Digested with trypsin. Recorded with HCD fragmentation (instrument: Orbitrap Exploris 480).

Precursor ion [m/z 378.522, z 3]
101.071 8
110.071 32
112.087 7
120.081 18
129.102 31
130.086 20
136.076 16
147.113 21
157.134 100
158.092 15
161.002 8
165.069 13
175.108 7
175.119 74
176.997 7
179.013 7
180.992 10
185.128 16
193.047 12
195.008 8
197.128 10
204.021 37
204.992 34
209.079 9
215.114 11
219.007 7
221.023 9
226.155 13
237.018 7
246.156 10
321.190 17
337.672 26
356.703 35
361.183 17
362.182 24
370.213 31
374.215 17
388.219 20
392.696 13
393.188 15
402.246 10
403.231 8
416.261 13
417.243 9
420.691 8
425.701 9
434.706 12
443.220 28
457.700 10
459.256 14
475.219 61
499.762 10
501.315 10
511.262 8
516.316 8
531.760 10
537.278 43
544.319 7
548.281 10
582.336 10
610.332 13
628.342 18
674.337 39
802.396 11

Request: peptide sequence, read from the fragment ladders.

Precursor neutral mass is 1132.544 Da (m/z 378.522, charge state 3+).

The y series is read from the C-terminus and starts from water plus a proton (19.018):
y1 175.119: +156.101 = R
y2 246.156: +71.037 = A
y3 374.215: +128.059 = Q
y4 537.278: +163.063 = Y
y5 674.337: +137.059 = H
y6 802.396: +128.059 = Q
Gap from the last y ion to MH+: 331.16 = a gap that this step does not resolve

Sequence with mass gaps: <gap 331.16>QHYQAR.

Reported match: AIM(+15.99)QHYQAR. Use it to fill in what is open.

AIM(+15.99) weighs 331.157, for the gap of 331.16.
The whole peptide comes to 1132.545 Da, against 1132.544 measured.

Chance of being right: 99%
Peak assignments:
ion	m/z
a2	157.134
y1	175.119
y7^2	475.219
y4	537.278
y5	674.337
Imm-H	110.071
y7-CH4SO^2	443.220
y5^2	337.672
y3	374.215
Imm-Y	136.076
b2	185.128
y6-NH3^2	393.188
y1-NH3	158.092
y6	802.396
y8-CH4SO^2	499.762
y2	246.156
y8^2	531.760
Imm-Q	101.071
Imm-R-NH3	112.087